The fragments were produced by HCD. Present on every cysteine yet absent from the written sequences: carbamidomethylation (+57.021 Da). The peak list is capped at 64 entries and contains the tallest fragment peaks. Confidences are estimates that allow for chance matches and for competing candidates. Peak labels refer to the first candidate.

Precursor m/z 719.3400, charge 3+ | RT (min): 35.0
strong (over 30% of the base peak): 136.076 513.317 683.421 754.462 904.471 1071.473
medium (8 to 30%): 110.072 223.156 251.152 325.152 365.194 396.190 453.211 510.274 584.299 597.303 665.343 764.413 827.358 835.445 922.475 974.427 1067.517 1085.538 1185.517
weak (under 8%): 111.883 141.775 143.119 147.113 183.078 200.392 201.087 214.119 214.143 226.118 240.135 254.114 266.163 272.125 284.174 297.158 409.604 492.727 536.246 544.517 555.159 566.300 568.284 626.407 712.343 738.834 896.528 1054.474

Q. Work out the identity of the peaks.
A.
ion	m/z
imm. H	110.072
imm. Y	136.076
y1	147.113
int. LH-CO	223.156
int. LH	251.152
y2-H2O	266.163
y2	284.174
b3	365.194
y3-NH3	396.190
y4	510.274
y9²⁺	536.246
y5	597.303
b7	665.343
y6	712.343
b8	764.413
y7	827.358
b9	835.445
b10-H2O	904.471
b10	922.475
y8	974.427
y9-NH3	1054.474
b11-H2O	1067.517
y9	1071.473
b11	1085.538

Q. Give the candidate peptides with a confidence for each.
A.
1) NLHGGSVVASYPFDDSPEHK (confidence 0.99)

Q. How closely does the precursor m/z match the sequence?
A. From the calculated m/z, 719.3396, an error of +0.5 ppm follows.